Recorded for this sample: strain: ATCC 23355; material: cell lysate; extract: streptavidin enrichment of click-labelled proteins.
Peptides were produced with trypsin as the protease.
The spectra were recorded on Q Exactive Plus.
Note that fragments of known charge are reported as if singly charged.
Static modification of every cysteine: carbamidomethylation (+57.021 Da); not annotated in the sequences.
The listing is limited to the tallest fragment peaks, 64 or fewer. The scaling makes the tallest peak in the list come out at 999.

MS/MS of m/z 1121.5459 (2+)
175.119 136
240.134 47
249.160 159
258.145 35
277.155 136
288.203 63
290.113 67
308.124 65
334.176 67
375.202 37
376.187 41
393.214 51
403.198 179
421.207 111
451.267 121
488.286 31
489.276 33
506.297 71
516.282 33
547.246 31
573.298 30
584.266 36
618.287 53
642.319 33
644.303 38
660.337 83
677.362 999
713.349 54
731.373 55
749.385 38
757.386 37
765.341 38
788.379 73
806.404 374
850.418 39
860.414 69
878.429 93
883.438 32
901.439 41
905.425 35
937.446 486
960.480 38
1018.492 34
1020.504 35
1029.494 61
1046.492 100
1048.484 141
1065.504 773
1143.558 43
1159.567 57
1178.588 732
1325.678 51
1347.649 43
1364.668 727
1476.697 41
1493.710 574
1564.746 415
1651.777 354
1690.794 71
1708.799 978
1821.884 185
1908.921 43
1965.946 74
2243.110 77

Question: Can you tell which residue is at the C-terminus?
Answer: The residue is arginine (R).

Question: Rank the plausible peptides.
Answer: {"IYGSLGSAEWLQMEPEYLR": "secure"}

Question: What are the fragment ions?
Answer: y1 at 175.119, int(GSL-H2O) at 240.134, a2 at 249.160, int(GSL) at 258.145, b2 at 277.155, y2 at 288.203, int(YGS-H2O) at 290.113, int(YGS) at 308.124, b3 at 334.176, a4 at 393.214, b4-H2O at 403.198, b4 at 421.207, y3 at 451.267, b5-H2O at 516.282, b6-H2O at 573.298, b7-H2O at 660.337, y5 at 677.362, b8-H2O at 731.373, b8 at 749.385, y6 at 806.404, b9-H2O at 860.414, b9 at 878.429, y7 at 937.446, b10-H2O at 1046.492, y8-NH3 at 1048.484, y8 at 1065.504, y9 at 1178.588, y10-NH3 at 1347.649, y10 at 1364.668, y11 at 1493.710, y12 at 1564.746, y13 at 1651.777, y14-H2O at 1690.794, y14 at 1708.799, y15 at 1821.884, y16 at 1908.921, y17 at 1965.946

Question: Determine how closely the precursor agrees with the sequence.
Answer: The theoretical m/z is 1121.5461, which gives an error of -0.2 ppm.

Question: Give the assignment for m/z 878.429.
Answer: m/z 878.429 is assigned as b9, that is, the first 9 residues (IYGSLGSAE), charge 1+.

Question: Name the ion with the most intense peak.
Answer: The ion y5 gives the peak at m/z 677.362; it corresponds to the last 5 residues (PEYLR), charge 1+.

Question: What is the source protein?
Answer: Gfo/Idh/MocA family oxidoreductase (HWQ14_13500, A0A7H8UFD8), residues 263 to 281.